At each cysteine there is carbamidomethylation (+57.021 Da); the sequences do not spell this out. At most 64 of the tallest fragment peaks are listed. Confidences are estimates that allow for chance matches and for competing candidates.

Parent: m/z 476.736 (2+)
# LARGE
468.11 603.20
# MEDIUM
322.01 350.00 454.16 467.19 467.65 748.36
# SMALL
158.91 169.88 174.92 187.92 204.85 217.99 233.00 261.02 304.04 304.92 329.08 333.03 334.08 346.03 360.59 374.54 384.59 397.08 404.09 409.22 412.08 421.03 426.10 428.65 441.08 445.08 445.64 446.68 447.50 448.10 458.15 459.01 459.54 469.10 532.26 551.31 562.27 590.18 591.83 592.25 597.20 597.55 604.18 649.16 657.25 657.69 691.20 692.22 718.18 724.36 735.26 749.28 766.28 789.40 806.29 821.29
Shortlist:
* WYAWQAK | 0.99
PTMs: none
Molecular formula: C48H61N11O10
Theoretical neutral mass: 951.4603 Da
Bond coverage: 6 of 6
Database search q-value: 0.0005
Neutral mass: 951.457 Da
Residues the ladder does not order: none
Annotation: 217.99 is y2, 346.03 is y3, 532.26 is y4, 603.20 is y5, 766.28 is y6, 350.00 is b2, 421.03 is b3, 735.26 is b5, 806.29 is b6, 329.08 is y3-17, 718.18 is b5-17, 322.01 is a2, 468.11 is precursor-18(2+), 604.18 is y5 isotope

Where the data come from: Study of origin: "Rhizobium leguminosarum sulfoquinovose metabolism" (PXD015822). Sample source (organism): Rhizobium cf. leguminosarum. Conditions of this sample: material: whole cell lysate; treatment: sulfoquinovose. Proteolysis: trypsin. The fragmentation method was CID, and the measurements were made on LTQ Orbitrap Elite. Fragment tolerance: 0.5 m/z.